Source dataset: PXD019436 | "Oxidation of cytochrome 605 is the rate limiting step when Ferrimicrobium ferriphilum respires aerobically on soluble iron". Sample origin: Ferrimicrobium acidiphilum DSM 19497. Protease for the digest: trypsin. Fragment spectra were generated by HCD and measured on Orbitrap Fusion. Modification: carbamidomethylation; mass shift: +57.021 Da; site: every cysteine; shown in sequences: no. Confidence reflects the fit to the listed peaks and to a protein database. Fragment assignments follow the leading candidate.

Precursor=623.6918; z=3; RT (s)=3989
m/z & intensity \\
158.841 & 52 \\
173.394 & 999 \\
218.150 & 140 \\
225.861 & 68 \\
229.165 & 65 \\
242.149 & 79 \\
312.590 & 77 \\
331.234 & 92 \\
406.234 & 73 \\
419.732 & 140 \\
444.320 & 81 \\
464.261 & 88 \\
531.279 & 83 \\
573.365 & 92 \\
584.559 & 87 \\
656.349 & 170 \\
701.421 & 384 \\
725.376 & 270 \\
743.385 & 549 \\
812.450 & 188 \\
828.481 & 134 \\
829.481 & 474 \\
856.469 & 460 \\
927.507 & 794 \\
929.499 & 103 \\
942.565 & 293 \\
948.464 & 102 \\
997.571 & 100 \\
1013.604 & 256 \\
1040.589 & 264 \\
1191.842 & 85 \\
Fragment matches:
218.150,y2
331.234,y3
444.320,y4
573.365,y5
701.421,y6
829.481,y7
942.565,y8
1013.604,y9
656.349,b5
743.385,b6
856.469,b7
927.507,b8
464.261,b8^2
1040.589,b9
812.450,y7-NH3
406.234,y7-H2O^2
725.376,b6-H2O
419.732,b7-H2O^2
242.149,internal LQ
Rank 1: RWIAESIALQQELIAK
Probability correct: 0.99
Elemental formula: C85H141N23O24; Mass error: +0.8 ppm; Share of listed intensity explained: 71%; Species: Ferrimicrobium acidiphilum; Order not fixed by the main ion series: R1-E5, A15-K16